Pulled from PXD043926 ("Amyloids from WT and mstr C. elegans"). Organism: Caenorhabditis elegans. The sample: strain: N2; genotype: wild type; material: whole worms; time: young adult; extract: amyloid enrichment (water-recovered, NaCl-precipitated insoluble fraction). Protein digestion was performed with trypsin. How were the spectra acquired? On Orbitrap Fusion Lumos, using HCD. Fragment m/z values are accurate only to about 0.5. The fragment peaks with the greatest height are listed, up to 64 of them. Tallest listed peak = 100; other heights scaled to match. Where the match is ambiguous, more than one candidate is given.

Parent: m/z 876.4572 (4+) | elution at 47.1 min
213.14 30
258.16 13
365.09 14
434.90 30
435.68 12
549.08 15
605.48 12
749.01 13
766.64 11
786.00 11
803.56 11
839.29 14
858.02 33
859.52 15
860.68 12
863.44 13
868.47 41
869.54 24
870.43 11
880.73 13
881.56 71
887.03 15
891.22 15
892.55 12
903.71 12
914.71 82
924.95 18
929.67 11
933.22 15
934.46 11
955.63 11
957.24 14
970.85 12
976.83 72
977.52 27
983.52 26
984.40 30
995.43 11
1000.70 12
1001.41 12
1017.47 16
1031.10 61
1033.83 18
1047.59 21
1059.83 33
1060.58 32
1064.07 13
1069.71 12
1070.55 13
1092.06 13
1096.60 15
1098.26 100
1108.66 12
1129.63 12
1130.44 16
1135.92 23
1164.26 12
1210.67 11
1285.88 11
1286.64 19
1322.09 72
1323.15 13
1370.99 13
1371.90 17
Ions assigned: 868.47 y7, 434.90 y7^2, 983.52 y8 +D, 1096.60 y9 +I, 605.48 y10^2 +L, 1069.71 y17^2, 1285.88 y21^2, 881.56 y22^3 +A, 1370.99 y23^2 +V, 1059.83 y26^3 +SYW, 213.14 b2 +VL, 984.40 b16^2, 1098.26 b18^2 +EV, 1060.58 y17-18^2, 869.54 y7 isotope
Likeliest peptide: VLNSYWVAEDSTYKFYEVVLIDPFHKAIR
Probability correct: 90%
Modifications: none
Elemental formula: C167H244N38O45
Theoretical neutral mass: 3501.7973 Da
Mass error: +0.7 ppm
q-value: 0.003
Taxon: Caenorhabditis elegans
Measured neutral mass: 3501.800 Da
Residues the ladder does not order: V1-L2, S4-W6, E9-T12, Y13-Y16, E17-V18, P23-R29